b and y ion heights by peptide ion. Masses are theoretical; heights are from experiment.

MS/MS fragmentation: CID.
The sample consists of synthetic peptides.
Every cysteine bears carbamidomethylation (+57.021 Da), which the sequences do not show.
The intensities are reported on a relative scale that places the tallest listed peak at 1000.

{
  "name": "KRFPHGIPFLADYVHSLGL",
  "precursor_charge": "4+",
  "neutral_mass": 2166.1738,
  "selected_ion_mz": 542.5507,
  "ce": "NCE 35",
  "mz_values": [177.113, 189.123, 241.806, 265.166, 285.203, 302.207, 311.852, 313.187, 333.695, 360.875, 389.239, 394.719, 398.570, 418.748, 422.249, 432.272, 452.232, 460.591, 487.751, 514.945, 526.298, 529.325, 547.968, 579.310, 597.351, 625.367, 628.333, 632.869, 666.353, 666.383, 690.383, 722.895, 723.405, 751.406, 771.914, 788.430, 821.449, 836.489, 868.462, 889.978, 903.457, 933.494, 933.542, 974.494, 990.036, 1018.547, 1080.610, 1087.578, 1234.647, 1331.699],
  "intensity_values": [1, 240, 13, 4, 5, 11, 8, 30, 6, 12, 38, 185, 171, 47, 562, 10, 371, 595, 373, 463, 269, 33, 33, 8, 679, 417, 29, 250, 11, 11, 1000, 23, 28, 5, 86, 171, 12, 22, 2, 2, 260, 2, 2, 66, 1, 1, 1, 2, 1, 1],
  "ann": ["b_4+++", "y_2", "b_6+++", "b_4++", "b_2", "y_3", "b_8+++", "y_6++", "b_5++", "b_9+++", "y_4", "y_7++", "b_10+++", "b_7++", "b_11+++", "b_3", "y_8++", "b_12+++", "y_9++", "b_13+++", "y_5", "b_4", "b_14+++", "y_16+++", "b_10++", "y_6", "y_17+++", "b_11++", "y_12++", "b_5", "b_12++", "y_13++", "b_6", "y_14++", "b_13++", "y_7", "b_14++", "b_7", "y_16++", "b_15++", "y_8", "b_16++", "b_8", "y_9", "b_17++", "b_18++", "b_9", "y_10", "y_11", "y_12"]
}

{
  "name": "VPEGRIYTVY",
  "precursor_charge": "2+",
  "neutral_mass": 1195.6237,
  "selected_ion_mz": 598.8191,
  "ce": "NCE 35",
  "mz_values": [182.081, 197.128, 270.150, 281.150, 326.171, 382.197, 383.193, 408.224, 458.748, 500.759, 508.282, 539.294, 545.261, 549.285, 652.378, 658.345, 814.446, 815.441, 871.467, 916.489, 1000.510, 1015.557, 1097.563],
  "intensity_values": [61, 17, 1, 78, 20, 28, 6, 11, 528, 18, 882, 25, 34, 1000, 53, 6, 12, 146, 54, 291, 104, 238, 34],
  "ann": ["y_1", "b_2", "b_5++", "y_2", "b_3", "y_3", "b_4", "b_7++", "b_8++", "y_8++", "b_9++", "b_5", "y_4", "y_9++", "b_6", "y_5", "y_6", "b_7", "y_7", "b_8", "y_8", "b_9", "y_9"]
}

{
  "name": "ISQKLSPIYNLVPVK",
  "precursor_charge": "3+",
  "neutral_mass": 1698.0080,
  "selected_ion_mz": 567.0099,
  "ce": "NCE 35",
  "mz_values": [201.123, 221.655, 229.142, 246.181, 278.197, 329.182, 329.200, 335.218, 343.234, 377.727, 416.750, 434.269, 442.302, 457.277, 473.292, 515.800, 521.818, 555.386, 570.361, 572.822, 629.364, 657.393, 669.429, 678.898, 685.924, 727.424, 749.953, 754.446, 776.958, 793.469, 832.493, 867.530, 945.577, 1030.593, 1042.630, 1129.662, 1144.636, 1242.746, 1257.720, 1356.789],
  "intensity_values": [63, 2, 16, 24, 77, 58, 58, 52, 760, 252, 510, 361, 922, 86, 39, 347, 417, 809, 34, 186, 688, 400, 959, 1000, 142, 92, 650, 81, 155, 653, 866, 595, 58, 72, 19, 8, 24, 3, 8, 8],
  "ann": ["b_2", "y_4++", "b_4++", "y_2", "y_5++", "b_3", "b_6++", "y_6++", "y_3", "b_7++", "y_7++", "b_8++", "y_4", "b_4", "y_8++", "b_9++", "y_9++", "y_5", "b_5", "b_10++", "b_11++", "b_6", "y_6", "b_12++", "y_12++", "b_13++", "y_13++", "b_7", "b_14++", "y_14++", "y_7", "b_8", "y_8", "b_9", "y_9", "y_10", "b_10", "y_11", "b_11", "b_12"]
}

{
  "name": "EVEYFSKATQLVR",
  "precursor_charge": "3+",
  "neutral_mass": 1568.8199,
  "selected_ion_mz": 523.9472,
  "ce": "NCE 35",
  "mz_values": [175.119, 194.139, 229.118, 258.169, 274.187, 308.692, 344.211, 358.161, 387.271, 408.259, 442.213, 451.775, 477.732, 515.330, 592.285, 606.840, 616.378, 648.827, 668.293, 671.362, 687.415, 698.361, 720.896, 755.325, 815.510, 883.420, 902.542, 954.457, 1183.563, 1296.647],
  "intensity_values": [34, 3, 32, 28, 98, 67, 16, 20, 232, 172, 109, 1000, 31, 419, 20, 388, 191, 14, 17, 448, 215, 28, 33, 13, 20, 11, 5, 4, 1, 1],
  "ann": ["y_1", "y_3++", "b_2", "y_4++", "y_2", "y_5++", "y_6++", "b_3", "y_3", "y_7++", "b_7++", "y_8++", "b_8++", "y_4", "b_10++", "y_10++", "y_5", "b_11++", "b_5", "y_11++", "y_6", "b_12++", "y_12++", "b_6", "y_7", "b_7", "y_8", "b_8", "b_10", "b_11"]
}

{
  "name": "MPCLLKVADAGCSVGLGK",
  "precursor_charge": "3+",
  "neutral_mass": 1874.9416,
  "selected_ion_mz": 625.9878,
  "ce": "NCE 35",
  "mz_values": [187.624, 204.134, 229.101, 237.158, 317.218, 360.689, 372.201, 374.240, 389.131, 389.200, 421.735, 424.718, 457.254, 473.308, 482.232, 502.215, 514.767, 517.750, 550.286, 560.340, 567.285, 578.796, 615.299, 631.332, 658.812, 687.874, 702.328, 720.371, 743.394, 744.416, 751.862, 777.392, 780.373, 824.431, 836.915, 842.463, 848.429, 865.425, 872.958, 913.500, 963.456, 1028.527, 1034.494, 1099.564, 1133.562, 1156.585, 1261.657, 1316.616, 1374.741, 1502.716],
  "intensity_values": [2, 50, 16, 2, 21, 45, 28, 120, 85, 85, 25, 22, 55, 76, 37, 76, 127, 37, 547, 184, 45, 58, 188, 10, 38, 230, 41, 170, 105, 275, 46, 431, 36, 932, 83, 52, 277, 28, 1000, 75, 206, 49, 82, 15, 49, 16, 10, 5, 2, 3],
  "ann": ["y_4++", "y_2", "b_2", "y_5++", "y_3", "y_7++", "b_6++", "y_4", "b_3", "y_8++", "b_7++", "y_9++", "b_8++", "y_5", "y_10++", "b_4", "b_9++", "y_11++", "b_10++", "y_6", "y_12++", "b_11++", "b_5", "y_13++", "b_12++", "y_14++", "b_13++", "y_7", "b_6", "y_15++", "b_14++", "y_8", "b_15++", "y_16++", "b_16++", "b_7", "y_9", "b_17++", "y_17++", "b_8", "y_10", "b_9", "y_11", "b_10", "y_12", "b_11", "y_13", "b_12", "y_14", "b_14"]
}

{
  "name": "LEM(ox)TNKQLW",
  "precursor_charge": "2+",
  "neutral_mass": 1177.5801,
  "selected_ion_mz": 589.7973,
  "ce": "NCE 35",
  "mz_values": [205.097, 243.134, 318.181, 390.169, 395.216, 431.210, 446.240, 468.734, 487.752, 491.217, 533.255, 574.335, 605.260, 688.378, 733.355, 789.425, 861.413, 936.461, 974.498, 1065.503],
  "intensity_values": [386, 41, 136, 35, 1, 50, 21, 51, 225, 23, 16, 35, 23, 33, 49, 68, 211, 100, 1000, 1],
  "ann": ["y_1", "b_2", "y_2", "b_3", "y_6++", "b_7++", "y_3", "y_7++", "b_8++", "b_4", "y_8++", "y_4", "b_5", "y_5", "b_6", "y_6", "b_7", "y_7", "b_8", "y_8"]
}

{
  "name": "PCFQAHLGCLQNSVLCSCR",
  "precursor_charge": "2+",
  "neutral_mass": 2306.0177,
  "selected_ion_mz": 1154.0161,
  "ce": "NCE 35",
  "mz_values": [335.150, 405.159, 422.182, 533.218, 536.229, 562.253, 582.212, 592.771, 604.255, 656.800, 695.296, 698.810, 727.321, 741.314, 757.337, 783.863, 794.365, 852.392, 854.398, 863.414, 881.397, 887.911, 911.419, 943.429, 951.940, 986.945, 995.440, 1025.474, 1066.960, 1071.450, 1105.490, 1123.498, 1184.534, 1236.582, 1312.593, 1396.613, 1426.635, 1453.635, 1513.667, 1566.719, 1612.736, 1703.777, 1725.820, 1774.815, 1885.851, 1902.873, 1972.883],
  "intensity_values": [6, 26, 55, 63, 1, 2, 136, 4, 81, 1, 207, 1, 2, 264, 11, 8, 78, 81, 412, 28, 135, 66, 96, 67, 29, 2, 203, 218, 6, 106, 125, 217, 105, 152, 147, 162, 87, 1000, 41, 439, 132, 354, 146, 133, 51, 14, 12],
  "ann": ["y_2", "b_3", "y_3", "b_4", "b_9++", "y_9++", "y_4", "b_10++", "b_5", "b_11++", "y_5", "y_11++", "y_12++", "b_6", "b_13++", "y_13++", "y_6", "y_14++", "b_7", "b_15++", "y_7", "y_15++", "b_8", "b_16++", "y_16++", "b_17++", "y_8", "y_17++", "b_18++", "b_9", "y_18++", "y_9", "b_10", "y_10", "b_11", "y_11", "b_12", "y_12", "b_13", "y_13", "b_14", "y_14", "b_15", "y_15", "b_16", "y_16", "b_17"]
}

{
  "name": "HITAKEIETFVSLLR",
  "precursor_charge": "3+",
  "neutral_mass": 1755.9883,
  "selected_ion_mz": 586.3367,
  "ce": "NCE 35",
  "mz_values": [175.119, 176.603, 201.147, 212.121, 251.150, 276.169, 288.203, 294.197, 340.690, 352.198, 367.732, 397.232, 401.287, 418.255, 423.235, 461.753, 488.319, 512.277, 539.319, 551.330, 587.388, 603.840, 635.346, 667.888, 678.862, 680.373, 703.406, 734.456, 735.404, 753.930, 793.457, 810.472, 835.504, 922.499, 964.546, 1023.547, 1077.630, 1170.615, 1206.673, 1334.768, 1356.716],
  "intensity_values": [40, 4, 14, 6, 356, 8, 66, 5, 60, 50, 8, 195, 90, 22, 62, 183, 524, 227, 16, 114, 10, 21, 199, 87, 78, 72, 78, 474, 242, 1000, 74, 640, 592, 76, 304, 17, 93, 7, 55, 7, 1],
  "ann": ["y_1", "b_3++", "y_3++", "b_4++", "b_2", "b_5++", "y_2", "y_5++", "b_6++", "b_3", "y_6++", "b_7++", "y_3", "y_7++", "b_4", "b_8++", "y_4", "b_9++", "y_9++", "b_5", "y_5", "y_10++", "b_11++", "y_11++", "b_12++", "b_6", "y_12++", "y_6", "b_13++", "y_13++", "b_7", "y_14++", "y_7", "b_8", "y_8", "b_9", "y_9", "b_10", "y_10", "y_11", "b_12"]
}

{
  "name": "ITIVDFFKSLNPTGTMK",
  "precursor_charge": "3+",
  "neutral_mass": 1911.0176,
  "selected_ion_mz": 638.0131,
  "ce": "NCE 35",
  "mz_values": [190.104, 215.139, 269.139, 278.153, 317.665, 328.223, 374.687, 379.201, 427.292, 431.229, 436.222, 482.779, 526.295, 537.270, 538.792, 542.318, 612.326, 634.323, 685.860, 688.385, 689.387, 743.374, 748.366, 792.908, 817.943, 836.455, 849.450, 861.450, 948.482, 964.550, 1051.582, 1076.577, 1164.666, 1278.709],
  "intensity_values": [1, 65, 2, 3, 21, 25, 17, 6, 44, 8, 9, 5, 15, 9, 33, 39, 78, 2, 124, 14, 15, 427, 90, 499, 5, 25, 1000, 3, 19, 6, 15, 1, 8, 4],
  "ann": ["y_3++", "b_2", "y_5++", "y_2", "y_6++", "b_3", "y_7++", "y_3", "b_4", "y_8++", "y_4", "b_8++", "b_9++", "y_5", "y_10++", "b_5", "y_11++", "y_6", "y_12++", "b_12++", "b_6", "y_13++", "y_7", "y_14++", "b_15++", "b_7", "y_15++", "y_8", "y_9", "b_8", "b_9", "y_10", "b_10", "b_11"]
}

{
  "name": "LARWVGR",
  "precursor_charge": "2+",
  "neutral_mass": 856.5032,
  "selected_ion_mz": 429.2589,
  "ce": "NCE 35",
  "mz_values": [175.119, 185.128, 232.140, 259.148, 331.209, 337.198, 341.230, 342.203, 372.717, 517.288, 527.309, 626.377, 673.389, 683.399, 744.426],
  "intensity_values": [328, 170, 196, 90, 202, 240, 276, 161, 1000, 718, 113, 332, 50, 623, 148],
  "ann": ["y_1", "b_2", "y_2", "y_4++", "y_3", "y_5++", "b_3", "b_6++", "y_6++", "y_4", "b_4", "b_5", "y_5", "b_6", "y_6"]
}